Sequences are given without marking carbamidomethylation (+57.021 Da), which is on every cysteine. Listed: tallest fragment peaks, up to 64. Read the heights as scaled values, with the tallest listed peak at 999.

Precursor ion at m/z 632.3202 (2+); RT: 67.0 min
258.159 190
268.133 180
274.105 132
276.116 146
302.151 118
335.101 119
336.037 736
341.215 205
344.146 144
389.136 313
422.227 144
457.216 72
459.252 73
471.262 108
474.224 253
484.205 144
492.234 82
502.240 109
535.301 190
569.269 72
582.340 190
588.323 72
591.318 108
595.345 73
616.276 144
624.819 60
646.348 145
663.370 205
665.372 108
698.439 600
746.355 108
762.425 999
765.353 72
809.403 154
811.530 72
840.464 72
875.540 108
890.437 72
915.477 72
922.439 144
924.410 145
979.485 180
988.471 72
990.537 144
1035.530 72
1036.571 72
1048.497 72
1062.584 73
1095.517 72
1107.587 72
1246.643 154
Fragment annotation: [(274.11, "b3"), (344.15, "int. DDI"), (389.14, "b4"), (484.21, "b5-H2O"), (535.30, "y4"), (762.43, "y6"), (990.54, "y8")]
Peptide: SADDIVQLM(+15.99)QK
Reliability: fairly high
Elemental formula: C52H90N14O20S | Calculated mass: 1262.6177 Da | Matched intensity: 25% | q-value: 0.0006 | Observed mass: 1262.626 Da

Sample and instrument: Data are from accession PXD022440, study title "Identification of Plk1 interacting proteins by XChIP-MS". Origin (species): Xenopus laevis. Conditions of this sample: material: chromatin immunoprecipitate from sperm nuclei replicated in egg extract; extract: formaldehyde cross-linked chromatin immunoprecipitation, in-gel tryptic digest. The protease here was trypsin. Source instrument: TripleTOF 4600.